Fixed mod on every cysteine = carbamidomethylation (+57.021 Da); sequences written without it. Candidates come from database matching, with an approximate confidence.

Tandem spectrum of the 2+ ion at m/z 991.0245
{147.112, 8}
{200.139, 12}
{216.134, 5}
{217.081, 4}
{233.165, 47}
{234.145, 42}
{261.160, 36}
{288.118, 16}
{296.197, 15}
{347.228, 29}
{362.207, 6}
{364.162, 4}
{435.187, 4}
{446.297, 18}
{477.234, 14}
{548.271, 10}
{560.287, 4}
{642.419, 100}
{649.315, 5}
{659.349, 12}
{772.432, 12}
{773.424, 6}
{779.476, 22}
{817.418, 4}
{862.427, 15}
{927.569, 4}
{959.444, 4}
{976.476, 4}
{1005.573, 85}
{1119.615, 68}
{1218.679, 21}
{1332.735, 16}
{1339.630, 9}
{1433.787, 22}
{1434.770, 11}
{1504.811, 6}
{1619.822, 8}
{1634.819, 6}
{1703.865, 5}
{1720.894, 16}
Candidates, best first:
  FLTDATNVNPEHPVVISK [0.99]
Theoretical neutral mass: 1980.0316 Da; Precursor error: +1.4 ppm; Explained intensity: 92%; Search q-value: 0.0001; Source protein: Carbamoyl phosphate synthase arginine-specific large chain (carB, A0A060HEI9); Location: 676-693; Taxon: Nitrososphaera viennensis
Fragment ions:
{147.112, 8} y1
{200.139, 12} ?
{216.134, 5} y2-18
{217.081, 4} int(TD)
{233.165, 47} a2
{234.145, 42} y2
{261.160, 36} b2
{288.118, 16} int(TDA)
{296.197, 15} int(PVV)
{347.228, 29} y3
{362.207, 6} b3
{364.162, 4} int(PEH)
{435.187, 4} ?
{446.297, 18} y4
{477.234, 14} b4
{548.271, 10} b5
{560.287, 4} ?
{642.419, 100} y6
{649.315, 5} b6
{659.349, 12} int(PEHPVV)
{772.432, 12} ?
{773.424, 6} ?
{779.476, 22} y7
{817.418, 4} ?
{862.427, 15} b8
{927.569, 4} ?
{959.444, 4} b9-17
{976.476, 4} b9
{1005.573, 85} y9
{1119.615, 68} y10
{1218.679, 21} y11
{1332.735, 16} y12
{1339.630, 9} b12
{1433.787, 22} y13
{1434.770, 11} ?
{1504.811, 6} y14
{1619.822, 8} y15
{1634.819, 6} b15
{1703.865, 5} y16-17
{1720.894, 16} y16

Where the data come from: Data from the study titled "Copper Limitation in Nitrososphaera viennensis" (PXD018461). Sample from Nitrososphaera viennensis EN76. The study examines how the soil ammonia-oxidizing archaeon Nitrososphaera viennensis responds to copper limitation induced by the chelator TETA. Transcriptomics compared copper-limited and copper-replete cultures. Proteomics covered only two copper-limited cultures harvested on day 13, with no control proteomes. Experimental condition: strain: EN76; material: cells; treatment: copper limitation (TETA chelator); time: 13 days; extract: TRIzol protein extract. Proteins were cut into peptides with trypsin. Analysis was carried out on Q Exactive Plus. Charge deconvolution was applied to those fragments whose charge was readable.